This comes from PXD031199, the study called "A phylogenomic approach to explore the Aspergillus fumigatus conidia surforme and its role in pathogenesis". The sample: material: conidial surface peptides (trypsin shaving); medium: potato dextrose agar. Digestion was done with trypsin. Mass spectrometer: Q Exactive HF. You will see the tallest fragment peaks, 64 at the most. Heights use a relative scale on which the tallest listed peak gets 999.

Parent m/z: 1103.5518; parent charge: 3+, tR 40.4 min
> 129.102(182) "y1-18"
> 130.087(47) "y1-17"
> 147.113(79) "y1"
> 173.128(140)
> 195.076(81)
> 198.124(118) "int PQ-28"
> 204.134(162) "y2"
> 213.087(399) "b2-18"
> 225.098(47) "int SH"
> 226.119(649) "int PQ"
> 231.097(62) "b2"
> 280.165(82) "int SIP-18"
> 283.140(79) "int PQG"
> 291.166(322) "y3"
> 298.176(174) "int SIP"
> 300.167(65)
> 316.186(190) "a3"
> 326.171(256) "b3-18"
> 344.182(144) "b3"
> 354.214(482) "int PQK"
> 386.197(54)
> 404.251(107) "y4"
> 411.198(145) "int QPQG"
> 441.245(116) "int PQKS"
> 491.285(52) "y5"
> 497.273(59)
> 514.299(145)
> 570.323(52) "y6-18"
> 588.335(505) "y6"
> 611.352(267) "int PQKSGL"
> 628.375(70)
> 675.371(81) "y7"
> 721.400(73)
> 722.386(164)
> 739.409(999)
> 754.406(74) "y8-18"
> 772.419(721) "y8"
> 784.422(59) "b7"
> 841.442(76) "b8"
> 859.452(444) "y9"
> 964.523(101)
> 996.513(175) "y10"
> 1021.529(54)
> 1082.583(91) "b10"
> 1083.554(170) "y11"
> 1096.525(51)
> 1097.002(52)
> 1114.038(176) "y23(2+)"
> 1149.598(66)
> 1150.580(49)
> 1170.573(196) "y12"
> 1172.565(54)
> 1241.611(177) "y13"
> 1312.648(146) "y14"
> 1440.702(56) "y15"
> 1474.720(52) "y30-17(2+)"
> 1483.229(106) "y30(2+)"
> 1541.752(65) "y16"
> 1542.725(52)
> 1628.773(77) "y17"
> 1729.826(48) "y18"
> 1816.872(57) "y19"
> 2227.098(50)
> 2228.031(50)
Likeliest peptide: [Acetyl]-TSIPQKSGLQPQGQSTSTQAASSHSPSPSLSGK (prob. 0.99)
Mods: acetylation on the N-terminus; Elemental formula: C137H226N42O53; Monoisotopic mass: 3307.6280 Da; Intensity explained: 76%; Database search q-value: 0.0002; Neutral mass: 3307.634 Da